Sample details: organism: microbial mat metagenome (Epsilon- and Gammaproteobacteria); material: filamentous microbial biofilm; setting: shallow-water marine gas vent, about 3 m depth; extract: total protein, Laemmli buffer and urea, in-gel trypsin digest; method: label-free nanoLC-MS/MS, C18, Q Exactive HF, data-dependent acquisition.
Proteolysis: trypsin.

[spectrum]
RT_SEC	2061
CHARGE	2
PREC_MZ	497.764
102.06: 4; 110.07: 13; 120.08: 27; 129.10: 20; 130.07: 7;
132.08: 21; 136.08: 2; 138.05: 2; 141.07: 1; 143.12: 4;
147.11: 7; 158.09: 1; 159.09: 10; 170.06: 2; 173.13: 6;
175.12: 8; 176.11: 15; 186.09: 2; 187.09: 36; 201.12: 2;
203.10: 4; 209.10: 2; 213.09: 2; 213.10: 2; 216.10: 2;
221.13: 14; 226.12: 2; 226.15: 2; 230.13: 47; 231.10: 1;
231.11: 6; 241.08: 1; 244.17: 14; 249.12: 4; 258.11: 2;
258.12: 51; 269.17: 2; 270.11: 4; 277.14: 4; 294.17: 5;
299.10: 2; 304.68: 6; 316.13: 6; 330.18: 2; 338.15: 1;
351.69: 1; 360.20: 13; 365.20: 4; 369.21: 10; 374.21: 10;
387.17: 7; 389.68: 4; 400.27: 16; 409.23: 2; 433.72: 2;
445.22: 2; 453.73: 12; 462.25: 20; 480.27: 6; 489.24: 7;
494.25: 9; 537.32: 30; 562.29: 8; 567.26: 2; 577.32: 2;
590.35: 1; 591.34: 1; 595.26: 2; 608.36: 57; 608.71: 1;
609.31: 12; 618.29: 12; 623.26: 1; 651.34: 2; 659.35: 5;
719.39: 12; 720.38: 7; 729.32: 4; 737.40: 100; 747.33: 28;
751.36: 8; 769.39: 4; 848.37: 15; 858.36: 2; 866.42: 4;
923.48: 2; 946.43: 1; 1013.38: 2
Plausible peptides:
* AWEAHRPK (high, 99%)
Modifications: none | Chemical formula: C45H67N15O11 | Calculated mass: 993.5144 Da | Measured neutral mass: 993.513 Da | Specificity: one end was not made by the enzyme
Peak assignments:
y6	737.40
y5	608.36
b2	258.12
a2	230.13
y4	537.32
y7^2+	462.25
y1-H2O	129.10
y3	400.27
y2	244.17
immonium H	110.07
y6-H2O^2+	360.20
y6-H2O	719.39
y7-NH3^2+	453.73
immonium W	159.09
y6^2+	369.21
internal EAHR	494.25
b6	751.36
y6-NH3	720.38
y1	147.11
b3	387.17
internal WE	316.13
y5^2+	304.68
internal HR	294.17
immonium E	102.06
internal AHR	365.20
a5	567.26
y7	923.48
internal AH	209.10
y4^2+	269.17
b5	595.26
y2-H2O	226.15
internal EAH	338.15
y5-NH3	591.34